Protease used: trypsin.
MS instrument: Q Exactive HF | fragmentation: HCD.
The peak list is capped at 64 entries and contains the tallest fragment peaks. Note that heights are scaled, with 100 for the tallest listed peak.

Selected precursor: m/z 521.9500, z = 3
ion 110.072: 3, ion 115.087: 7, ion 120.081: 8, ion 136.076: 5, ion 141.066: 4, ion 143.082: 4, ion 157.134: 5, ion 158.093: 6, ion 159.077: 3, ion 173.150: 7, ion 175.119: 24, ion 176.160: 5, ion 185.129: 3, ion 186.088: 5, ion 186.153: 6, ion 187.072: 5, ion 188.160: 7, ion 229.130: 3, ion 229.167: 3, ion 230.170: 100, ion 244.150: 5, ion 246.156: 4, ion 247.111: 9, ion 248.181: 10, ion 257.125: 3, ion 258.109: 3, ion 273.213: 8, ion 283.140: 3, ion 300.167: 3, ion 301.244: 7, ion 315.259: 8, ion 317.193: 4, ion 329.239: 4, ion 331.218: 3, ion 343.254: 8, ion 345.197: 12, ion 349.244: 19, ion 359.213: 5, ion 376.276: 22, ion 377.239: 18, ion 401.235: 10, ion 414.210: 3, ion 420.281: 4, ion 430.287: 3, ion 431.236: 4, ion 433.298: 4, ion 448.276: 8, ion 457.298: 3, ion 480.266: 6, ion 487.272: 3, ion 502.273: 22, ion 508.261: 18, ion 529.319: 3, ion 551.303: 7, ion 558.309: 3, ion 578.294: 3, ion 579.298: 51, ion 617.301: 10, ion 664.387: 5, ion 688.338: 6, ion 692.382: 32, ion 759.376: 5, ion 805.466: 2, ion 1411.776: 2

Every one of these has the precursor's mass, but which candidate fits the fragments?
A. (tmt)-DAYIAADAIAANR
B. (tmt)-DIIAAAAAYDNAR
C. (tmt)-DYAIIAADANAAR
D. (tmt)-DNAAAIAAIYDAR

C fits best. Matching the b and y ions to the spectrum gives 5 for A, 3 for B, 13 for C and 3 for D.

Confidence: confident
Assigned peaks: {"imm. Y": 136.076, "y1-NH3": 158.093, "y1": 175.119, "y2-NH3": 229.130, "cleaved tag": 230.170, "y2": 246.156, "int(ANA)": 257.125, "int(AAD)": 258.109, "y3-NH3": 300.167, "y3": 317.193, "b1": 345.197, "y4-NH3": 414.210, "y4": 431.236, "a2": 480.266, "y5": 502.273, "b2": 508.261, "a3": 551.303, "b3": 579.298, "y6": 617.301, "a4": 664.387, "y7": 688.338, "b4": 692.382, "y8": 759.376, "b5": 805.466}